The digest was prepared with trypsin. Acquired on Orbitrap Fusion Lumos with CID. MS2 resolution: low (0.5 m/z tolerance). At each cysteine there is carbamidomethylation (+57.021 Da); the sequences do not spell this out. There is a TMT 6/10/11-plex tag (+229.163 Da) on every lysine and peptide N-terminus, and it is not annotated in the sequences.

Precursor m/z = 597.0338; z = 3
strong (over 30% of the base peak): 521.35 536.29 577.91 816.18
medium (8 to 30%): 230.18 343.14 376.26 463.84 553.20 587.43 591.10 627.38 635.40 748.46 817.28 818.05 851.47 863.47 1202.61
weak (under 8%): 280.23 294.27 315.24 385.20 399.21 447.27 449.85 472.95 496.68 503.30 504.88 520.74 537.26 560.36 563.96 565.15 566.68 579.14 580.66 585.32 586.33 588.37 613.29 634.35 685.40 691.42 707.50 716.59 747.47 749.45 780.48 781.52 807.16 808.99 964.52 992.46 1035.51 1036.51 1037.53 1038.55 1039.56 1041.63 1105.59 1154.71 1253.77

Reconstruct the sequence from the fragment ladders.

With a charge of 3+, the precursor at m/z 597.0338 amounts to 1788.080 Da as a neutral molecule.

The y ladder begins at 19.018 (water plus a proton) and is read from the C-terminus:
y1 376.26: +357.24 = K(+229.16)
y2 536.29: +160.03 = C(+57.02)
y3 635.40: +99.11 = V
y4 748.46: +113.06 = L/I
y5 863.47: +115.01 = D
y6 992.46: +128.99 = E
y7 1105.59: +113.13 = L/I
y8 1202.61: +97.02 = P
From the end of the y ladder to the whole peptide (MH+): 586.48 = K(+229.16) with the terminal +229.16

Take a proton (1.007) as the start and read the b series from the N-terminus:
b1 587.43: +586.42 = K(+229.16) with the terminal +229.16
b(n) 1041.63: +454.20 = a gap, perhaps K(+229.16) + P
b(n) 1154.71: +113.08 = L/I
b(n) 1253.77: +99.06 = V
Going from the last b ion to the whole peptide (MH+ minus water): 517.31 = a gap, perhaps C(+57.02) + K(+229.16)

With a calculated mass of 1788.079 Da, KPLEDLVCK is the matched peptide. Telling L from I takes more than these masses.

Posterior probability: 0.99
Ions assigned: 294.27 (b_1++), 343.14 (b_2++), 376.26 (y_1), 463.84 (b_4++), 496.68 (y_6++), 521.35 (b_5++), 536.29 (y_2), 537.26 (y_2 13C), 553.20 (y_7++), 577.91 (b_6++), 587.43 (b_1), 588.37 (b_1 13C), 591.10 (prec-H2O+++), 627.38 (b_7++), 635.40 (y_3), 707.50 (b_8++), 748.46 (y_4), 749.45 (y_4 13C), 780.48 (b_3-NH3), 781.52 (b_3-NH3 13C), 863.47 (y_5), 992.46 (y_6), 1041.63 (b_5), 1105.59 (y_7), 1154.71 (b_6), 1202.61 (y_8), 1253.77 (b_7)